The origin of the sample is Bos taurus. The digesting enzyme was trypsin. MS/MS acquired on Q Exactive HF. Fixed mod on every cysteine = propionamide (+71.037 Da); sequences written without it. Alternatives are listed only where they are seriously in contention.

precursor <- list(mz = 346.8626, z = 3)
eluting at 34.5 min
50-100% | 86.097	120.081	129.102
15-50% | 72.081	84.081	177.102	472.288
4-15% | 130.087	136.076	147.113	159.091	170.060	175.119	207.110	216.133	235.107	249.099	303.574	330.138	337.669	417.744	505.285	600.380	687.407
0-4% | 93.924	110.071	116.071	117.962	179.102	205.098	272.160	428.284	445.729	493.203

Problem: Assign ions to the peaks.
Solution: 175.119 (y1 +R) | 472.288 (y4 +PSL) | 600.380 (y5 +K) | 687.407 (y6 +S) | 417.744 (y7^2+ +F) | 205.098 (b2 +GF) | 177.102 (a2) | 207.110 (internal-FS-CO) | 216.133 (internal-SK) | 235.107 (internal-FS) | 84.081 (Imm-K-NH3) | 86.097 (Imm-L/I) | 120.081 (Imm-F)

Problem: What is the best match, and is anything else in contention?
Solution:
- GFFSKPSLR: very strong, 99%

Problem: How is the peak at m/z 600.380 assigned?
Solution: The ion y5 gives the peak at m/z 600.380; it corresponds to the last 5 residues (KPSLR), charge 1+.

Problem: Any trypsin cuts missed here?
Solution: Count: 0.